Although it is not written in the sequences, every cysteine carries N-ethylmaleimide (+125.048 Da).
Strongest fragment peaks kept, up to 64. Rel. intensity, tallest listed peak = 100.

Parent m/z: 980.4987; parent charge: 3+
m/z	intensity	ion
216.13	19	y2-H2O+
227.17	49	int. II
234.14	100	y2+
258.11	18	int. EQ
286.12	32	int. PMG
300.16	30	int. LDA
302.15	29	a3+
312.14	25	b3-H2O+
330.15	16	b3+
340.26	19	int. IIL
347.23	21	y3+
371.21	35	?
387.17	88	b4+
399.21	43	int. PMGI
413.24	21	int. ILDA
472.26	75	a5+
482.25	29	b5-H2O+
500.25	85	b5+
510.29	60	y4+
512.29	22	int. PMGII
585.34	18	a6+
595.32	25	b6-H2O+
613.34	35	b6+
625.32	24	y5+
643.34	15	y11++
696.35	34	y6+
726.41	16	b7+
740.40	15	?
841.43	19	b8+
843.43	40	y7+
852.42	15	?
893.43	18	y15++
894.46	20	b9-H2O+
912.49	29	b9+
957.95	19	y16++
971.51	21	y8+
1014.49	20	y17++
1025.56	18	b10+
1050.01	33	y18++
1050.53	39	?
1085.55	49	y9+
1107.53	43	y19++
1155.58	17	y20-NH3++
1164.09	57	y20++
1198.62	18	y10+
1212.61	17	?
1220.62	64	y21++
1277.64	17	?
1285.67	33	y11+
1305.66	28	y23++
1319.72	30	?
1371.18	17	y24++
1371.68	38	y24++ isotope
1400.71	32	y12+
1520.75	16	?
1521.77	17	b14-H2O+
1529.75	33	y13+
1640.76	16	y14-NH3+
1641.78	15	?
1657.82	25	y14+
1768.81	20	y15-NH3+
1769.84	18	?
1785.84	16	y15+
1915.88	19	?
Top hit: TPMGIILDALEQQEDSINKFADYISK (confidence 99%)
Modifications: none
Elemental formula: C130H207N31O44S
Calculated mass: 2938.4634 Da
Explained intensity: 88%
From protein: PRA1 family protein 3 (Arl6ip5, Q9ES40)
Residues: 160-185
Protein's organism: Rattus norvegicus
Precursor neutral mass: 2938.474 Da
Residues whose order the peaks leave open: T1-P2, S25-K26

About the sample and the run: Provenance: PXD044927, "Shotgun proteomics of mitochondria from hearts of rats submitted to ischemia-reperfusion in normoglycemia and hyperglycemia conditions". Derived from Rattus norvegicus. For digestion, trypsin was used. The instrument was Q Exactive HF.